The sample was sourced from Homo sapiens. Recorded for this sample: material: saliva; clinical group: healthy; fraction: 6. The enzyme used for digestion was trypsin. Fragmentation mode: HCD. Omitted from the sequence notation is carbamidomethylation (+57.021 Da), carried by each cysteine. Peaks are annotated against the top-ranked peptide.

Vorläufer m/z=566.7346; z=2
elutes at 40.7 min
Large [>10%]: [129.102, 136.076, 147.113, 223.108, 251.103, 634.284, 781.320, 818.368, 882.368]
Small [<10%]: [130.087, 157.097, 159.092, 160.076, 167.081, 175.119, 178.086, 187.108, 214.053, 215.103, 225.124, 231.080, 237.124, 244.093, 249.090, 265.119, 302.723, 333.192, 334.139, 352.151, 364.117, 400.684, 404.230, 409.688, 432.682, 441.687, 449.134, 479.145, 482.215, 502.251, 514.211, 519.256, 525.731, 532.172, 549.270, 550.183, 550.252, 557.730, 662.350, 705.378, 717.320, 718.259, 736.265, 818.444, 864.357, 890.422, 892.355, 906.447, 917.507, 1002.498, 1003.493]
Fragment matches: 147.113 (y1 +K), 333.192 (y2 +W), 404.230 (y3 +A), 519.256 (y4 +D), 634.284 (y5 +D), 781.320 (y6 +M[Oxidation]), 882.368 (y7 +T), 441.687 (y7(2+)), 251.103 (b2 +SY), 352.151 (b3 +T), 129.102 (y1-H2O), 130.087 (y1-NH3), 717.320 (y6-CH4SO), 818.368 (y7-CH4SO), 864.357 (y7-H2O), 409.688 (y7-CH4SO(2+)), 432.682 (y7-H2O(2+)), 514.211 (y8-H2O(2+)), 334.139 (b3-H2O), 223.108 (a2), 557.730 (parent-H2O(2+)), 231.080 (int TM[Oxidation]-H2O), 237.124 (int YT-CO), 249.090 (int TM[Oxidation]), 265.119 (int YT), 364.117 (int TM[Oxidation]D), 449.134 (int M[Oxidation]DDA), 479.145 (int TM[Oxidation]DD), 136.076 (imm Y), 159.092 (imm W)
Peptide: SYTM[Oxidation]DDAWK
Probability: 0.99
Calculated mass: 1131.4543 Da
Precursor mass error: +0.3 ppm
Matched intensity: 81%
Precursor neutral mass: 1131.455 Da
Order not fixed by the main ion series: S1-Y2